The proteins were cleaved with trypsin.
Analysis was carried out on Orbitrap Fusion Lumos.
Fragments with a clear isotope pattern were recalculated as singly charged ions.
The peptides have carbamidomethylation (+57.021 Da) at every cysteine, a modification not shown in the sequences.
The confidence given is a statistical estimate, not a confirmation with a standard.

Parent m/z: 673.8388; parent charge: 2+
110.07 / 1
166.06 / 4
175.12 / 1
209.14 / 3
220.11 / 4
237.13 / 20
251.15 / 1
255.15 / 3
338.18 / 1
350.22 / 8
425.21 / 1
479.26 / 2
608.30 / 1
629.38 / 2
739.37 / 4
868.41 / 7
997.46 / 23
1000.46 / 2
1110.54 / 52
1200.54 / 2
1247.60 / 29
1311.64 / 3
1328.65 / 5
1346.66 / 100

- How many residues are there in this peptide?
  11 residues in total.

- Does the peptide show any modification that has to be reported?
  Nope.

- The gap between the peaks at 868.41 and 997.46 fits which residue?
  With a residue mass of 129.04, glutamate (E) matches the gap of 129.05.

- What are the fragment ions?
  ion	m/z
y9	1110.54
y10	1247.60
y8	997.46
b2	237.13
b3	350.22
y7	868.41
y6	739.37
a2	209.14
b4	479.26
int HL	251.15
y2	338.18
b5	608.30
y1	175.12
y3	425.21
imm H	110.07

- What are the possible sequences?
  VHLEESNLSYR (confidence 99%)

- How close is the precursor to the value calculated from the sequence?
  The mass error is +0.3 ppm, as the calculated m/z is 673.8386.